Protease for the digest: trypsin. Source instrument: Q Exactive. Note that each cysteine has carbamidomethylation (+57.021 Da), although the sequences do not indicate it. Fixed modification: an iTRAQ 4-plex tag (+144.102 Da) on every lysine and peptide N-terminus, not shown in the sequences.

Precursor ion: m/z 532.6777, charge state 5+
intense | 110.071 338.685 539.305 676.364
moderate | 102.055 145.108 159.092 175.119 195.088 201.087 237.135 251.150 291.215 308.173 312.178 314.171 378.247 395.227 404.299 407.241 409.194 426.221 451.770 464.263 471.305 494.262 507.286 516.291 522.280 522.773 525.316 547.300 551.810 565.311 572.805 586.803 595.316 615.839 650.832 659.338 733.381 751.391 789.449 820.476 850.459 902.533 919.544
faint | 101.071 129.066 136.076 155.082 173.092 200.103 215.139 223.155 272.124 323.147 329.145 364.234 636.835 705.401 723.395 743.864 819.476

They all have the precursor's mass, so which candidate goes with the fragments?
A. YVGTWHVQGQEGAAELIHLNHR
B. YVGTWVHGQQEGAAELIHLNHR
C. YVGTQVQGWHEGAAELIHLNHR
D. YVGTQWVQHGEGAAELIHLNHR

YVGTWVHGQQEGAAELIHLNHR, listed as B.

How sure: 0.99
Peak labels:
* 101.07 = Imm-Q
* 102.06 = Imm-E
* 110.07 = Imm-H
* 129.07 = int GA
* 136.08 = Imm-Y
* 145.11 = cleaved tag
* 159.09 = Imm-W
* 173.09 = int AE-CO
* 175.12 = y1
* 195.09 = int HG
* 200.10 = int GAA
* 201.09 = int AE
* 223.16 = int IH-CO
* 237.14 = int VH
* 251.15 = int IH
* 272.12 = int AAE
* 308.17 = b1
* 312.18 = y2
* 314.17 = int AEL
* 323.15 = int HGQ
* 329.15 = int EGAA
* 338.69 = y5 2+
* 364.23 = int LIH
* 395.23 = y6 2+
* 407.24 = b2
* 409.19 = y3-NH3
* 426.22 = y3
* 451.77 = y7 2+
* 464.26 = b3
* 494.26 = b7 2+
* 507.29 = y8-H2O 2+
* 516.29 = y8 2+
* 522.28 = y4-NH3
* 522.77 = b8 2+
* 539.31 = y4
* 547.30 = b4-H2O
* 551.81 = y9 2+
* 565.31 = b4
* 586.80 = b9 2+
* 615.84 = y11 2+
* 650.83 = b10 2+
* 659.34 = y5-NH3
* 676.36 = y5
* 723.40 = a5
* 733.38 = b5-H2O
* 743.86 = b12 2+
* 751.39 = b5
* 789.45 = y6
* 850.46 = b6
* 902.53 = y7